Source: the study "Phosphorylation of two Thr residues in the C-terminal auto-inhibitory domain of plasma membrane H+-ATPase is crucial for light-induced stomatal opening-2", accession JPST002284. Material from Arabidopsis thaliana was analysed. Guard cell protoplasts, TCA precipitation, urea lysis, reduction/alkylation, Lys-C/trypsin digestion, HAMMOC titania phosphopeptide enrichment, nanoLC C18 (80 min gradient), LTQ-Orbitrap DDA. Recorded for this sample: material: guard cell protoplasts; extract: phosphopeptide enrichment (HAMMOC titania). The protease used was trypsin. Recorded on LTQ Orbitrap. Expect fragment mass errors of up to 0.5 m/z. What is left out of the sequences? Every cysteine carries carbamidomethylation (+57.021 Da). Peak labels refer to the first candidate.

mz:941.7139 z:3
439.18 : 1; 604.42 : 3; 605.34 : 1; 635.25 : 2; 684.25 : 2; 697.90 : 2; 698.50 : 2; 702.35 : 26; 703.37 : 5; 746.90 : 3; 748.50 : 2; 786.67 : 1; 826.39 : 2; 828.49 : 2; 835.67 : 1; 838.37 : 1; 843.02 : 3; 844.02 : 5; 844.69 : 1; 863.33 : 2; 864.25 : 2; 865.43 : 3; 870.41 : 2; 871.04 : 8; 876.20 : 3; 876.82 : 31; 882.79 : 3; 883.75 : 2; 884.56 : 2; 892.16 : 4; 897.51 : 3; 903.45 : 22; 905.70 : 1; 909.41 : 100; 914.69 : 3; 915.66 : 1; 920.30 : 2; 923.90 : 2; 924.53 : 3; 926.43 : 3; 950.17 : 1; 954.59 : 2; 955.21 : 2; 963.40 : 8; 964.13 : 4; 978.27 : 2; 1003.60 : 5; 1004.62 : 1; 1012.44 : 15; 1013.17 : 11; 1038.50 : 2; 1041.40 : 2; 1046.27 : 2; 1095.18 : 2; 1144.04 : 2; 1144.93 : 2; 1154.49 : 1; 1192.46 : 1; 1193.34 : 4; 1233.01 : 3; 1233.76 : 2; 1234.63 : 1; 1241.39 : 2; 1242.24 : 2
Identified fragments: 702.35 = y6, 926.43 = y8, 746.90 = y13++, 1095.18 = y19++, 1193.34 = y21++, 903.45 = y23+++, 748.50 = b6, 863.33 = b7, 892.16 = b15++, 604.42 = y6-H3PO4, 1144.04 = y21-H3PO4++, 871.04 = y23-H3PO4+++, 826.39 = b14-H2O++, 843.02 = b15-H3PO4++, 1012.44 = b18-H3PO4++, 909.41 = p-H3PO4+++, 703.37 = y6 M+1, 864.25 = b7 M+1
Candidates, best first:
* DRS(ph)PVLDDEGS(ph)PKIIDGS(ph)PPPS(ph)PK (probable, 95%)
Elemental formula: C108H179N29O51P4 | Calculated mass: 2822.1255 Da | Precursor error: -2.0 ppm | Explained intensity: 60% | Bonds covered: 9 of 23